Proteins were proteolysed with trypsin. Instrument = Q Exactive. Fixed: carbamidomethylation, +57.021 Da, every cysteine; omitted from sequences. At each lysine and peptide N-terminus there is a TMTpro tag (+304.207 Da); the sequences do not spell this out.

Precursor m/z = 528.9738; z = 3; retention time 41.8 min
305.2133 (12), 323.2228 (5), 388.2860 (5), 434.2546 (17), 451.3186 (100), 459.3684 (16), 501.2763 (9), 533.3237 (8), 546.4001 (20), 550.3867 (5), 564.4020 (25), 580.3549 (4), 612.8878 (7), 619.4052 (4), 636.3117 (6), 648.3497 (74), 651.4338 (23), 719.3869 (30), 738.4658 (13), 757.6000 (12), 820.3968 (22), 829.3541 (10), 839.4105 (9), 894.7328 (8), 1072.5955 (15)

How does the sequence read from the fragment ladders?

Precursor record: m/z 528.9738 | charge 3+ | neutral mass 1583.900 Da.

From a start of water plus a proton (19.018), the y ions read from the C-terminal end:
y1 451.3186: +432.3008 = K(+304.21)
y2 564.4020: +113.0834 = L/I
y3 651.4338: +87.0318 = S
y4 738.4658: +87.0320 = S
Delta (MH+ - last y): 846.44 = an unresolved gap

From the N-terminus, the b series, with one proton (1.007) as its origin:
b1 434.2546: +433.2473 = E with the terminal +304.21
b2 533.3237: +99.0691 = V
b3 648.3497: +115.0260 = D
b4 719.3869: +71.0372 = A

The complement of y 738.4658 lies 128.06 from b 719.3869: Q

Matched peptide: EVDAQSSLK. Calculated mass: 1583.902 Da. The mass differences alone cannot distinguish L from I.

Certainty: 0.99
Peak identities: 305.21: whole tag, 434.25: b1, 451.32: y1, 533.32: b2, 564.40: y2, 648.35: b3, 651.43: y3, 719.39: b4, 738.47: y4